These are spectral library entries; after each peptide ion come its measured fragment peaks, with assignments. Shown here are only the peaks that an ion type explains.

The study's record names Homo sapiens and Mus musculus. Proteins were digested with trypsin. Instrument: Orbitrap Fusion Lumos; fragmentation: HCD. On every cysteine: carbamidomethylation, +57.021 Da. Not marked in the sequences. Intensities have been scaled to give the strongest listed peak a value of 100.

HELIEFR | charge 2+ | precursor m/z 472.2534
<peaks>
158.09 -> I=8.3 <y1-NH3>
175.12 -> I=10.9 <y1>
199.18 -> I=2.3 <int(LI-CO)>
215.14 -> I=1.6 <int(EL-CO)>
227.18 -> I=2.3 <int(LI)>
239.11 -> I=26.6 <a2>
243.13 -> I=2.7 <int(EL)>
249.10 -> I=15.6 <b2-H2O>
267.11 -> I=48.8 <b2>
305.16 -> I=5.8 <y2-NH3>
322.19 -> I=42.5 <y2>
356.22 -> I=1.7 <int(ELI)>
362.18 -> I=13.9 <b3-H2O>
380.19 -> I=9.7 <b3>
434.20 -> I=2.7 <y3-NH3>
451.23 -> I=8.2 <y3>
463.25 -> I=4.1 <precursor-H2O++>
485.26 -> I=1.6 <int(ELIE)>
493.28 -> I=4.4 <b4>
564.31 -> I=19.6 <y4>
622.32 -> I=9.8 <b5>
677.40 -> I=100.0 <y5>
788.43 -> I=7.3 <y6-H2O>
789.42 -> I=2.1 <y6-NH3>
806.44 -> I=99.7 <y6>
</peaks>
P(correct): 0.99

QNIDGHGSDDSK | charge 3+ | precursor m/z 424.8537
<peaks>
147.11 -> I=30.7 <y1>
166.09 -> I=2.7 <y3-H2O++>
167.09 -> I=4.6 <int(GH-CO)>
195.09 -> I=14.6 <int(GH)>
216.13 -> I=14.9 <y2-H2O>
217.12 -> I=4.2 <y2-NH3>
225.10 -> I=13.0 <b2-H2O>
226.08 -> I=16.9 <b2-NH3>
229.12 -> I=3.1 <int(ID)>
234.15 -> I=100.0 <y2>
243.11 -> I=3.0 <b2>
264.11 -> I=3.4 <int(HGS-H2O)>
282.12 -> I=3.0 <int(HGS)>
310.12 -> I=15.0 <int(DGH)>
324.15 -> I=8.1 <b6-H2O++>
338.18 -> I=4.9 <b3-H2O>
339.17 -> I=2.9 <b3-NH3>
349.17 -> I=11.9 <y3>
352.66 -> I=9.9 <b7-H2O++>
367.14 -> I=3.2 <int(DGHG)>
373.16 -> I=14.6 <y7++>
375.12 -> I=3.5 <int(GSDD)>
396.18 -> I=2.7 <b8-H2O++>
401.67 -> I=24.0 <y8++>
418.85 -> I=8.2 <precursor-H2O+++>
450.18 -> I=11.7 <y9-H2O++>
453.21 -> I=10.4 <b4-H2O>
453.69 -> I=7.2 <b9-H2O++>
459.18 -> I=37.1 <y9++>
464.20 -> I=3.7 <y4>
510.23 -> I=15.3 <b5-H2O>
511.20 -> I=20.9 <b10-H2O++>
515.73 -> I=9.2 <y10++>
551.23 -> I=8.2 <y5>
590.24 -> I=4.9 <y6-H2O>
608.25 -> I=54.7 <y6>
647.29 -> I=3.4 <b6-H2O>
648.28 -> I=2.4 <b6-NH3>
745.31 -> I=3.8 <y7>
802.33 -> I=6.7 <y8>
917.36 -> I=8.7 <y9>
</peaks>
P(correct): 0.99

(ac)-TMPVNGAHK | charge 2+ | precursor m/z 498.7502
<peaks>
144.07 -> I=1.1 <b1>
147.11 -> I=10.6 <y1>
169.13 -> I=7.8 <int(PV-CO)>
197.13 -> I=6.3 <int(PV)>
229.10 -> I=2.1 <int(MP)>
257.10 -> I=11.0 <b2-H2O>
266.16 -> I=2.8 <y2-H2O>
284.17 -> I=8.1 <y2>
311.17 -> I=2.4 <int(PVN)>
313.18 -> I=1.4 <y6++>
353.19 -> I=1.6 <y7-NH3++>
361.70 -> I=49.5 <y7++>
372.16 -> I=1.4 <b3>
380.17 -> I=1.5 <int(NGAH)>
412.23 -> I=3.2 <y4>
427.22 -> I=12.3 <y8++>
439.23 -> I=2.0 <int(PVNGA)>
490.24 -> I=3.8 <precursor-NH3++>
509.24 -> I=1.4 <y5-NH3>
526.27 -> I=15.9 <y5>
576.29 -> I=7.2 <int(PVNGAH)>
608.32 -> I=1.1 <y6-NH3>
625.34 -> I=12.4 <y6>
705.37 -> I=2.9 <y7-NH3>
722.40 -> I=100.0 <y7>
850.39 -> I=3.0 <b8>
853.44 -> I=5.9 <y8>
</peaks>
P(correct): 0.99

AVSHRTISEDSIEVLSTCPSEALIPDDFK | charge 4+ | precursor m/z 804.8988
<peaks>
147.11 -> I=3.7 <y1>
157.10 -> I=2.9 <int(PS-CO)>
167.08 -> I=3.2 <int(PS-H2O)>
185.09 -> I=6.3 <int(PS)>
201.12 -> I=2.6 <int(IS)>
262.09 -> I=3.3 <int(TC)>
294.18 -> I=12.6 <y2>
296.12 -> I=9.8 <int(PSE-H2O)>
314.13 -> I=6.3 <int(PSE)>
328.11 -> I=9.2 <int(PDD)>
385.17 -> I=11.1 <int(PSEA)>
409.21 -> I=6.5 <y3>
475.18 -> I=4.9 <int(PDDF)>
498.26 -> I=9.9 <int(PSEAL)>
508.92 -> I=2.3 <b14+++>
548.77 -> I=5.9 <b10++>
583.28 -> I=7.7 <b11-H2O++>
592.29 -> I=12.0 <b11++>
592.79 -> I=13.8 <b11++ iso1>
611.34 -> I=6.9 <int(PSEALI)>
616.31 -> I=9.4 <y11++>
616.81 -> I=11.1 <y11++ iso1>
621.29 -> I=100.0 <y5>
639.82 -> I=6.9 <b12-H2O++>
640.33 -> I=7.3 <b12-H2O++ iso1>
648.83 -> I=11.1 <b12++>
696.33 -> I=3.0 <y12++>
696.83 -> I=3.4 <y12++ iso1>
713.35 -> I=76.5 <b13++>
713.85 -> I=78.5 <b13++ iso1>
734.37 -> I=26.0 <y6>
753.88 -> I=2.9 <b14-H2O++>
754.38 -> I=4.0 <b14-NH3++>
762.89 -> I=53.0 <b14++>
763.39 -> I=58.8 <b14++ iso1>
765.44 -> I=4.6 <b7>
819.43 -> I=19.3 <b15++>
819.93 -> I=21.2 <b15++ iso1>
847.46 -> I=17.5 <y7>
853.94 -> I=11.0 <b16-H2O++>
854.44 -> I=13.7 <b16-H2O++ iso1>
862.94 -> I=6.6 <b16++>
863.44 -> I=10.0 <b16++ iso1>
904.47 -> I=5.5 <b17-H2O++>
918.49 -> I=17.0 <y8>
981.50 -> I=2.8 <b9>
984.48 -> I=8.0 <b18-H2O++>
993.48 -> I=4.2 <b18++>
993.98 -> I=9.7 <b18++ iso1>
1047.53 -> I=8.5 <y9>
1096.54 -> I=5.5 <b10>
1134.56 -> I=7.2 <y10>
1150.05 -> I=2.6 <b21++>
1183.57 -> I=5.2 <b11>
1185.57 -> I=7.0 <b22++>
1186.06 -> I=11.5 <b22++ iso1>
1213.61 -> I=2.7 <y11-H2O>
1231.62 -> I=31.2 <y11>
1242.10 -> I=2.7 <b23++>
1242.61 -> I=4.8 <b23++ iso1>
1296.65 -> I=6.8 <b12>
1425.70 -> I=6.4 <b13>
1524.76 -> I=4.5 <b14>
1525.76 -> I=5.0 <b14 iso1>
1637.85 -> I=3.2 <b15>
1638.85 -> I=4.6 <b15 iso1>
</peaks>
P(correct): 0.99